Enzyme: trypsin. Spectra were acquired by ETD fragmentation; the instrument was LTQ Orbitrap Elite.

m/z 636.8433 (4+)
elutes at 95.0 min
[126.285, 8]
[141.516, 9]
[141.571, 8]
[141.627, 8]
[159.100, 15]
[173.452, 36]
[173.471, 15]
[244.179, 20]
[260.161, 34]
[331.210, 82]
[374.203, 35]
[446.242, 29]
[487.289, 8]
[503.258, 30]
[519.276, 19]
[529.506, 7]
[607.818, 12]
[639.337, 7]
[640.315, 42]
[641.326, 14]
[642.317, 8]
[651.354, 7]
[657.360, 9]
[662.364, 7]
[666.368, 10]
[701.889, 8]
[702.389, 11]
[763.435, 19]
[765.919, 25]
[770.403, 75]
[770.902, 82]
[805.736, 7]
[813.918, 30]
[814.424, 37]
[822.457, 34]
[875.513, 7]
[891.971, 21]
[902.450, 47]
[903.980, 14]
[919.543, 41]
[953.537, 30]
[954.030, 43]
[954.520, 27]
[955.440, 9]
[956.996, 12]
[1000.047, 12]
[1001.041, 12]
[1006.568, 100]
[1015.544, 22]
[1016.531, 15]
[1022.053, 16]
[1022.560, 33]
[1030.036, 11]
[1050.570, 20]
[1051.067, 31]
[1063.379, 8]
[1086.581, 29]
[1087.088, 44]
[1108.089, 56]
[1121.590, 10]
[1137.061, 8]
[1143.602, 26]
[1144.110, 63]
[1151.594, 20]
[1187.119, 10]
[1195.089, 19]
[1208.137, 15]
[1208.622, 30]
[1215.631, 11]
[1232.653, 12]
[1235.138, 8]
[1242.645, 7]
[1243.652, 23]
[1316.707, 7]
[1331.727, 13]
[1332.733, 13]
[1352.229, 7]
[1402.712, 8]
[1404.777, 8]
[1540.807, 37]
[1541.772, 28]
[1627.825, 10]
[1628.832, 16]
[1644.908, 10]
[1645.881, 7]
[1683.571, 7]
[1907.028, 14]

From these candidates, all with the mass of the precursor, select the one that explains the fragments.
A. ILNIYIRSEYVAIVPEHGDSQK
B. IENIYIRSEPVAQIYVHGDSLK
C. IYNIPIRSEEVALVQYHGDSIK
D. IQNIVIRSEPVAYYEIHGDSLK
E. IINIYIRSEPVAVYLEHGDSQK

B: IENIYIRSEPVAQIYVHGDSLK.

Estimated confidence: almost certain, 99%
Assigned peaks: z2+ (244.18); c2+ (260.16); z3+ (331.21); c3+ (374.20); z4+ (446.24); c4+ (487.29); z5+ (503.26); y5+ (519.28); z11++ (607.82); z6+ (640.32); z6+H+ (641.33); z12++ (657.36); c11++ (666.37); c12++ (701.89); c12++ M+1 (702.39); c6+ (763.44); c13++ (765.92); z14++ (770.40); z14++ M+1 (770.90); z15++ (813.92); z15++ M+1 (814.42); c14++ (822.46); z16++ (891.97); z8+ (902.45); c15++ (903.98); c7+ (919.54); c16++ (953.54); c8+ (1006.57); z9+ (1015.54); c17++ (1022.05); c17++ M+1 (1022.56); z18++ (1030.04); c18++ (1050.57); c18++ M+1 (1051.07); z19++ (1086.58); z19++ M+1 (1087.09); c19++ (1108.09); z10+ (1143.60); c20++ (1151.59); c21++ (1208.14); z11+H+ (1215.63); c10+ (1232.65); c11+ (1331.73); c11+ M+1 (1332.73); z14+H+ (1540.81); z15+H+ (1627.83); z15+H+ M+1 (1628.83)